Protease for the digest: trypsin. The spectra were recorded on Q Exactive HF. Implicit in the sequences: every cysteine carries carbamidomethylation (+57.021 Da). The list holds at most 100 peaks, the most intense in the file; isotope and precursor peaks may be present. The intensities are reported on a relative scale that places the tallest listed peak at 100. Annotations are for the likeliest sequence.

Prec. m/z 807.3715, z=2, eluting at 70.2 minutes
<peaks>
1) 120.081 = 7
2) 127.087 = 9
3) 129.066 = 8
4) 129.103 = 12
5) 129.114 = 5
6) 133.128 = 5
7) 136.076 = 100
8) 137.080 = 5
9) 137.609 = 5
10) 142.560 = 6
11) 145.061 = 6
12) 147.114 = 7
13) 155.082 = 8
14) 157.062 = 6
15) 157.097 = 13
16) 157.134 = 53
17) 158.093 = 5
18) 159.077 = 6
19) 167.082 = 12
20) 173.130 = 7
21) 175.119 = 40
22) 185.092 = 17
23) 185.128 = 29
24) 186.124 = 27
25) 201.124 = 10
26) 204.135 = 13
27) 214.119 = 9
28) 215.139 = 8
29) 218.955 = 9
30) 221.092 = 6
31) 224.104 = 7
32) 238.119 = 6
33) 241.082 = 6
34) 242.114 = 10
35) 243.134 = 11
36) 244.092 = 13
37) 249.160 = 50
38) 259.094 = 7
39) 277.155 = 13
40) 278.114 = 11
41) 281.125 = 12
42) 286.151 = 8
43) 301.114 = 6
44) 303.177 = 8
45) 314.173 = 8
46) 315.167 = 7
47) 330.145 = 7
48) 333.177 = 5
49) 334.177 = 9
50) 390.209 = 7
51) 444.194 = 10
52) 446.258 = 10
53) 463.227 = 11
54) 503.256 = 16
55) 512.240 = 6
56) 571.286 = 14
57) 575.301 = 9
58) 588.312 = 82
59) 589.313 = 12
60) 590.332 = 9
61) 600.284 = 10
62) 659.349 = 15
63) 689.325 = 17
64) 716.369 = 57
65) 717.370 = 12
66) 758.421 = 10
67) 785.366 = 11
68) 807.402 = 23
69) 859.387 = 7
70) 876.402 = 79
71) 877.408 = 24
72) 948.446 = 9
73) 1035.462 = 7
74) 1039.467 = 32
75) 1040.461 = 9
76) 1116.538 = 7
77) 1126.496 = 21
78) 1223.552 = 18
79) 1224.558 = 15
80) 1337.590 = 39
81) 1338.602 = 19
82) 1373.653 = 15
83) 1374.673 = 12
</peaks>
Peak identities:
175.119  y1 +R
303.177  y2 +Q
390.209  y3 +S
588.312  y5 +PT
659.349  y6 +A
716.369  y7 +G
876.402  y8 +C
1039.467  y9 +Y
1126.496  y10 +S
1223.552  y11 +P
1337.590  y13 +GG
277.155  b2 +LY
334.177  b3 +G
158.093  y1-NH3
286.151  y2-NH3
571.286  y5-NH3
249.160  a2
127.087  internal GP-CO
129.066  internal GA
155.082  internal GP
157.097  internal PS-CO
167.082  internal PS-H2O
185.092  internal PS
221.092  internal YG
224.104  internal GPS-H2O
242.114  internal GPS
278.114  internal YGG
129.114  Imm-R
136.076  Imm-Y
137.080  Imm-Y isotope
589.313  y5 isotope
717.370  y7 isotope
877.408  y8 isotope
1224.558  y11 isotope
1338.602  y13 isotope
Candidate peptides: {"LYGGPSYCGAPTSQR": "99%"}
Modifications: only the fixed ones | Elemental formula: C69H104N20O23S | Matched intensity: 60% | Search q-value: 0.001 | Residues the ladder does not order: L1-Y2, P11-T12